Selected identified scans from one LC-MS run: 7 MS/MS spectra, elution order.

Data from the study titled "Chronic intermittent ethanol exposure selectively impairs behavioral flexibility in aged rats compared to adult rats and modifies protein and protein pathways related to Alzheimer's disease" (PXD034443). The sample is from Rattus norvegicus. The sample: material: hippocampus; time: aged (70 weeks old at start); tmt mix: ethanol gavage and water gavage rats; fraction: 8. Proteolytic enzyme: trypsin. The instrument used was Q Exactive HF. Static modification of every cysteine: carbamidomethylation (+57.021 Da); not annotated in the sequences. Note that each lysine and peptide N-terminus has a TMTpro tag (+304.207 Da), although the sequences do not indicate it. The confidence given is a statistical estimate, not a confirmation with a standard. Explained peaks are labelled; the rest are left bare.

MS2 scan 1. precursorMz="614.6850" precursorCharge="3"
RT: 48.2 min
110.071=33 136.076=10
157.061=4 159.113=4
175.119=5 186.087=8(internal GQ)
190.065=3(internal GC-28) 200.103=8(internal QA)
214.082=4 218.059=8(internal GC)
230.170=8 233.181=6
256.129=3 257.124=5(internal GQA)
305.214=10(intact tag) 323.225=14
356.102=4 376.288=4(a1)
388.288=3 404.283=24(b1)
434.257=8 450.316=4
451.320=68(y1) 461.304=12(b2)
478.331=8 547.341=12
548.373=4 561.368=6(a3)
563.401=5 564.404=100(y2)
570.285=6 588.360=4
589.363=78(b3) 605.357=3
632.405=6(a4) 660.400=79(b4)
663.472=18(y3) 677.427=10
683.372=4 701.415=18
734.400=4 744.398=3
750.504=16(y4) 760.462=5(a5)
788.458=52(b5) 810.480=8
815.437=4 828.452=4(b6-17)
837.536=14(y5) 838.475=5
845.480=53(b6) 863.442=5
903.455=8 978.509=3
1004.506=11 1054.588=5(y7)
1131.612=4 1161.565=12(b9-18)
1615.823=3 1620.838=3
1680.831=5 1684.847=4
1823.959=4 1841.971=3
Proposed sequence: VGQAQGCSSVLK [99%]
Modifications: only the fixed ones | Chemical formula: C66[13C]14H138N18[15N]4O24S | Precursor mass error: +0.3 ppm | Backbone bonds with an ion: 11 of 11 | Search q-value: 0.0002 | From protein: Syntaphilin (Snph, B5DF41) | Protein's organism: Rattus norvegicus | Observed mass: 1841.033 Da

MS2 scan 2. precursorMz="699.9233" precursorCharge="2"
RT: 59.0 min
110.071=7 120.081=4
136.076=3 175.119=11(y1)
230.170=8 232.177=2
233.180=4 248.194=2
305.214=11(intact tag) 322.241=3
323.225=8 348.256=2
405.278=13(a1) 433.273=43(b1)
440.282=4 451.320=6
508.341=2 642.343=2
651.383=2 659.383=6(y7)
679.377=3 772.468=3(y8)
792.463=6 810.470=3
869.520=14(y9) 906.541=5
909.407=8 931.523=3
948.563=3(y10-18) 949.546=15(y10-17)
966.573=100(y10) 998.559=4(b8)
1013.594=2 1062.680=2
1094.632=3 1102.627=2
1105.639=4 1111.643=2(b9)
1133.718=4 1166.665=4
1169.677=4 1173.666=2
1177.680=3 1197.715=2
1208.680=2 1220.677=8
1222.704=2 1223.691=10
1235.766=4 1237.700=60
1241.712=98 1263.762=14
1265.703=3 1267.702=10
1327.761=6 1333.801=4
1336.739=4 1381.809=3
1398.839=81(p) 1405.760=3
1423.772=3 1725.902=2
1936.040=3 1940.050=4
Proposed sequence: QPPLGGSGLLR [99%]
Modifications: only the fixed ones | Chemical formula: C56[13C]7H108N16[15N]2O17 | Precursor mass error: +0.4 ppm | Backbone bonds with an ion: 7 of 10 | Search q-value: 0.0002 | From protein: LysM and putative peptidoglycan-binding domain-containing protein 1 (Lysmd1, Q5HZA4) | Protein's organism: Rattus norvegicus | Observed mass: 1397.832 Da

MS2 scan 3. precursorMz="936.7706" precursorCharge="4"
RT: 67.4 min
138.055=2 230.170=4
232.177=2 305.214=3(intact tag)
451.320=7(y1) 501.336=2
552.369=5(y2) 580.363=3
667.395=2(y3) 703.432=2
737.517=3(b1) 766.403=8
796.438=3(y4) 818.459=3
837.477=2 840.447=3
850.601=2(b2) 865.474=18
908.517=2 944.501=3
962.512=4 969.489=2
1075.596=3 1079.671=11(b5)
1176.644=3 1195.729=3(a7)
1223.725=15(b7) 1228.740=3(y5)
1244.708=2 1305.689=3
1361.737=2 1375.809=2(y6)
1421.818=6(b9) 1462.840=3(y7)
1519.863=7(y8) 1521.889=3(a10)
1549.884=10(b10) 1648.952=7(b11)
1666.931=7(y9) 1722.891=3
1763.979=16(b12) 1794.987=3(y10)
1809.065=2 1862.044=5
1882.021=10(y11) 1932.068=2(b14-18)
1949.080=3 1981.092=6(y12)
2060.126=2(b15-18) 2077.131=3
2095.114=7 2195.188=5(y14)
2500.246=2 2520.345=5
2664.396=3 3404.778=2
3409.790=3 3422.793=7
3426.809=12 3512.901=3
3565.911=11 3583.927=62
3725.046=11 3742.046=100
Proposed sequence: KLGGDGSPTQVDVSQFGSFKEDTK [99%]
Modifications: only the fixed ones | Chemical formula: C141[13C]28H271N33[15N]8O52 | Precursor mass error: +0.2 ppm | Backbone bonds with an ion: 19 of 23 | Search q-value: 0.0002 | From protein: Microtubule-associated protein 1B (Map1b, P15205) | Protein's organism: Rattus norvegicus | Observed mass: 3743.053 Da

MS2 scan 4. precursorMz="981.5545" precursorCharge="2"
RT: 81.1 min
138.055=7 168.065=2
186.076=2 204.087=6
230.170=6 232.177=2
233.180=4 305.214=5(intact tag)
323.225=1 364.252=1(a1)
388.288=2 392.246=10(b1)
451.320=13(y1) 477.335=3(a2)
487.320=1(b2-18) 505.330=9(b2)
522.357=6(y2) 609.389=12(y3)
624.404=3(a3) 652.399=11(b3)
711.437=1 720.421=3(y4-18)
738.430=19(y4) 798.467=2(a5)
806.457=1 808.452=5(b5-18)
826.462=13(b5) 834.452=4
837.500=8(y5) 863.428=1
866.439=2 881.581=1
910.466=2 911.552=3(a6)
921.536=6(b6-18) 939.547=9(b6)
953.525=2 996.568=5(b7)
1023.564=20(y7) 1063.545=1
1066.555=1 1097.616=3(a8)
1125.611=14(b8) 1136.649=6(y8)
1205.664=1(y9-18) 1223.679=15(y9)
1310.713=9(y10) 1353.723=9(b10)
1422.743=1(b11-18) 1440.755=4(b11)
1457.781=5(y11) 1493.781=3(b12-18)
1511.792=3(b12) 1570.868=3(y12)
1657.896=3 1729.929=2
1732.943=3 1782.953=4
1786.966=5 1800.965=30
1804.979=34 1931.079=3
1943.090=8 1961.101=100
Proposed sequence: SLFSSIGEVESAK [99%]
Modifications: only the fixed ones | Chemical formula: C75[13C]14H146N16[15N]4O28 | Precursor mass error: -1.1 ppm | Backbone bonds with an ion: 12 of 12 | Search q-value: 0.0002 | From protein: ELAV-like protein 1 (Elavl1, B5DF91) | Protein's organism: Rattus norvegicus | Observed mass: 1961.094 Da

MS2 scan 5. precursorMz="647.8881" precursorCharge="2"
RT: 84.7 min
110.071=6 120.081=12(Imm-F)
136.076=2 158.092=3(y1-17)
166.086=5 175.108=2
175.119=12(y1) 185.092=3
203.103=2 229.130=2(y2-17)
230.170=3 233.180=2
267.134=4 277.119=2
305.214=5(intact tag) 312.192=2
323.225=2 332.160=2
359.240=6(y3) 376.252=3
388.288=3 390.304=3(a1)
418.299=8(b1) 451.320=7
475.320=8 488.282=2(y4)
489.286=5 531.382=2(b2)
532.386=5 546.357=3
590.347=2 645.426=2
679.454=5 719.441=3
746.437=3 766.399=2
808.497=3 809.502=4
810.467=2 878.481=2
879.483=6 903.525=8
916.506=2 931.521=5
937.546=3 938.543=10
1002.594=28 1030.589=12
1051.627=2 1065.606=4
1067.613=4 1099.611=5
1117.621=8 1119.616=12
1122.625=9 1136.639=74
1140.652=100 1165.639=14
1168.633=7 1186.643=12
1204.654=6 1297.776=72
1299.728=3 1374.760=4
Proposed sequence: LLFEELAR [90%]
Modifications: only the fixed ones | Chemical formula: C54[13C]7H100N12[15N]2O16 | Precursor mass error: -0.1 ppm | Backbone bonds with an ion: 5 of 7 | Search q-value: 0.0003 | Observed mass: 1293.762 Da

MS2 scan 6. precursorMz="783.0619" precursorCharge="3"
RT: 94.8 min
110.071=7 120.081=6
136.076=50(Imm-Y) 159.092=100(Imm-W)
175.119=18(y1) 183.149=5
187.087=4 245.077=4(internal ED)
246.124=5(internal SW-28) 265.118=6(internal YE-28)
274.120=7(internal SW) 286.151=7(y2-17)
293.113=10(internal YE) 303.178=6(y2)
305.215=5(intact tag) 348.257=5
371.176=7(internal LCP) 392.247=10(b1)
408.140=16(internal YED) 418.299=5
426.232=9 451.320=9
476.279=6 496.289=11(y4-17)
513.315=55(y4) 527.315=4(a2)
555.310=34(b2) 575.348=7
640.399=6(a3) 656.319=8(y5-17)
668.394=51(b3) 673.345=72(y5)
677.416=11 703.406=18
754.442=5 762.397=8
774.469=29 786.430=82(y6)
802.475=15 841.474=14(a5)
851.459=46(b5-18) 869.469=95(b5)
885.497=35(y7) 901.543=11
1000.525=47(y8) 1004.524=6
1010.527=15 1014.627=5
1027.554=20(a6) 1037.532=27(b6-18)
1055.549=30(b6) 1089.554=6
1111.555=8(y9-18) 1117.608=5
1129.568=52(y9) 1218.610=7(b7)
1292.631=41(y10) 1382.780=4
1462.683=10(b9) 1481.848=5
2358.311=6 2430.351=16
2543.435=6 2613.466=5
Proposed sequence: SYLNSWYEDVLCPIQR [99%]
Modifications: only the fixed ones | Chemical formula: C100[13C]7H160N24[15N]2O31S | Precursor mass error: -0.0 ppm | Backbone bonds with an ion: 13 of 15 | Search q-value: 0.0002 | From protein: Similar to human chromosome 17 open reading frame 75 (C10h17orf75, D3ZEJ9) | Protein's organism: Rattus norvegicus | Observed mass: 2346.164 Da

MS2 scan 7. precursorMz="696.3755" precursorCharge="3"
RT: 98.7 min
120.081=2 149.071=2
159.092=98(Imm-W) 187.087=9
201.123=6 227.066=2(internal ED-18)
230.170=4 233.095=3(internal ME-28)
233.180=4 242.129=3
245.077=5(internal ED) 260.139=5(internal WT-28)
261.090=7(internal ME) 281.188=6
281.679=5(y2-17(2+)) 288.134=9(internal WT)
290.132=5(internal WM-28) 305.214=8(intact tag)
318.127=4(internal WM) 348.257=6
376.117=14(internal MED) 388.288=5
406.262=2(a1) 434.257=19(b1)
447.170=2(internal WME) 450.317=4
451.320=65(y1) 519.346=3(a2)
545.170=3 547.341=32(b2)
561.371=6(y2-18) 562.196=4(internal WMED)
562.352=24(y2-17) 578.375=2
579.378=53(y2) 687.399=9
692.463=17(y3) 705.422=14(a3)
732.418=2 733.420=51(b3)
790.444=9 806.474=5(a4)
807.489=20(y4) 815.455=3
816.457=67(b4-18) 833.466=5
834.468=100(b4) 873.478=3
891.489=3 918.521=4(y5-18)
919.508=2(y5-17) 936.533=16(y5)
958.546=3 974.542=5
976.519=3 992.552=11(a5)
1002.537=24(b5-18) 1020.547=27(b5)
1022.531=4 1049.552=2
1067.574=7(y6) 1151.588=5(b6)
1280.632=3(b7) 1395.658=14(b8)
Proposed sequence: ELWTWMEDLQK [99%]
Modifications: only the fixed ones | Chemical formula: C84[13C]14H149N17[15N]4O26S | Precursor mass error: -0.4 ppm | Backbone bonds with an ion: 10 of 10 | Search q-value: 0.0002 | From protein: Kalirin (Kalrn, P97924) | Protein's organism: Rattus norvegicus | Observed mass: 2086.105 Da